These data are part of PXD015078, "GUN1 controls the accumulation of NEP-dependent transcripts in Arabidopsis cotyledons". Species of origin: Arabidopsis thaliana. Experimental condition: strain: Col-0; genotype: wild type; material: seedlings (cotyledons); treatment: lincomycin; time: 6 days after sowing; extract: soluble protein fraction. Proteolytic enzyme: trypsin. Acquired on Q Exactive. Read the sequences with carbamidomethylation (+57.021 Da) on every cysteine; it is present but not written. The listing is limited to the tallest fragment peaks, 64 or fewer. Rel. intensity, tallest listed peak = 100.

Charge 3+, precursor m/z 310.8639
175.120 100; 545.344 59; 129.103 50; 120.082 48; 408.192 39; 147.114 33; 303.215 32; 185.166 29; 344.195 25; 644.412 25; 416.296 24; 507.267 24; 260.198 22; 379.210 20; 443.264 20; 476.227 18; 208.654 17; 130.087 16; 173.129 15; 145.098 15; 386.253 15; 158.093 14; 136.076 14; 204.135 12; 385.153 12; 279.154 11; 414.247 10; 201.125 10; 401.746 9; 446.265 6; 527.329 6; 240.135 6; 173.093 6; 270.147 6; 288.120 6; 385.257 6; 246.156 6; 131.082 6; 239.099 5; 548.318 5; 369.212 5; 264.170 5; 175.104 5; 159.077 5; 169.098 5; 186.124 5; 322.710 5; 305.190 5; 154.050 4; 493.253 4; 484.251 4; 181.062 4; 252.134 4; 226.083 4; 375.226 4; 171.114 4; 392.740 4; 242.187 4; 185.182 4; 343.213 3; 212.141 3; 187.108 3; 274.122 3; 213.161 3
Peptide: KGTVELKR (confidence 0.99)
Modified residues: none; Elemental formula: C40H75N13O12; Calculated mass: 929.5658 Da; Precursor error: +4.3 ppm; Explained intensity: 36%; Bond coverage: 7 of 7; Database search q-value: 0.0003; Precursor neutral mass: 929.570 Da; Residues the ladder does not order: none
Interpreted peaks: 158.093 (y1-NH3); 169.098 (b2-NH3); 175.120 (y1); 186.124 (b2); 208.654 (y3++); 264.170 (y4-H2O++); 270.147 (b3-NH3); 303.215 (y2); 305.190 (p-NH3+++); 322.710 (y5++); 369.212 (b4-NH3); 392.740 (y7-H2O++); 401.746 (y7++); 416.296 (y3); 527.329 (y4-H2O); 545.344 (y4); 644.412 (y5)